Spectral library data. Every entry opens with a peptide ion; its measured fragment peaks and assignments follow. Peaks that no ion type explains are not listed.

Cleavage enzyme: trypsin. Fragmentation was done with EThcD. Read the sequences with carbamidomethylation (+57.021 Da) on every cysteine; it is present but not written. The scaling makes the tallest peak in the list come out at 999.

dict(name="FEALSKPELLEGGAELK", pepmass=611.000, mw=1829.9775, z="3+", masses=[244.177, 260.196, 277.118, 365.181, 444.257, 517.297, 565.297, 574.318, 629.337, 687.342, 703.360, 742.420, 769.930, 777.940, 790.444, 800.426, 834.451, 851.455, 919.487, 929.529, 1032.571, 1042.552, 1145.655, 1267.699, 1274.696, 1331.718, 1355.735, 1388.738, 1459.776, 1467.813, 1588.816], heights=[375, 281, 309, 230, 613, 396, 765, 926, 167, 299, 170, 283, 559, 716, 347, 195, 778, 999, 747, 318, 240, 307, 343, 805, 334, 306, 223, 993, 492, 268, 515], assignment=["z2", "y2", "b2", "c3", "z4", "y5", "c5", "y6", "b11(2+)", "z7", "y7", "y14(2+)", "z15(2+)", "y15(2+)", "c7", "z8", "z16(2+)", "c16(2+)", "c8", "y9", "c9", "z10", "c10", "z12", "c11", "c12", "z13+H", "c13", "c14", "z14", "c15"])
Estimated probability: 99%